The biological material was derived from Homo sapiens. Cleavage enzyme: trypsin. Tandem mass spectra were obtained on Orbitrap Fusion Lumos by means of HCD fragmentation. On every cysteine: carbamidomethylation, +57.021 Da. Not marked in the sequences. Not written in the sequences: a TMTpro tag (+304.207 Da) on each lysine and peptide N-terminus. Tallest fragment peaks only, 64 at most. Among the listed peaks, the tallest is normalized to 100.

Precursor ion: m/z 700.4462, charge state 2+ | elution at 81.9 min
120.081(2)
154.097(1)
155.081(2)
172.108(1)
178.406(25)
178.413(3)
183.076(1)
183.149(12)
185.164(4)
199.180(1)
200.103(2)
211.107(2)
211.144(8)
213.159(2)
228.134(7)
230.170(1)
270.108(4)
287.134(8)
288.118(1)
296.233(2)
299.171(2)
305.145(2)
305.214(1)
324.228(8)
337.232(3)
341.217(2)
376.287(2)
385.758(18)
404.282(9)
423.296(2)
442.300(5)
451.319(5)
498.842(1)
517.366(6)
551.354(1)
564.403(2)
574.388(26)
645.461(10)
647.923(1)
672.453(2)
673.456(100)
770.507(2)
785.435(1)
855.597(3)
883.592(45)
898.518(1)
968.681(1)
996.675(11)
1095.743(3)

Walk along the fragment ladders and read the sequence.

Precursor m/z = 700.4462, charge = 2+, neutral mass = 1398.878 Da.

In the b series, reading runs from the N-terminus and begins at a proton (1.007):
b1 404.282: +403.275 = V with the terminal +304.21
b2 517.366: +113.084 = L/I
b3 574.388: +57.022 = G
b4 673.456: +99.068 = V
b5 770.507: +97.051 = P
b6 883.592: +113.085 = L/I
b7 996.675: +113.083 = L/I
b8 1095.743: +99.068 = V
Gap from the last b ion to MH+ - H2O: 286.13 = residues not identified by this step

Combined: VLGVPLLV[gap 286.13]. These steps give only the mass of each gap. L = Leu or Ile.

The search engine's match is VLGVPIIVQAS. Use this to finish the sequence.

286.13 = QAS (calculated 286.128)
Total: 1398.877 Da calculated, 1398.878 Da from the precursor.

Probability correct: 99%
Peak assignments:
internal QA-CO	172.108
internal PI-CO	183.149
internal IV-CO	185.164
internal QA	200.103
internal PI	211.144
internal IV	213.159
internal VQ	228.134
y3-H2O	287.134
y3-NH3	288.118
internal VQA	299.171
y3	305.145
intact tag	305.214
internal PII	324.228
internal IVQ	341.217
a1	376.287
b1	404.282
internal VPII	423.296
b2	517.366
internal PIIVQ	551.354
b3	574.388
a4	645.461
b4	673.456
b5	770.507
a6	855.597
b6	883.592
a7	968.681
b7	996.675
b8	1095.743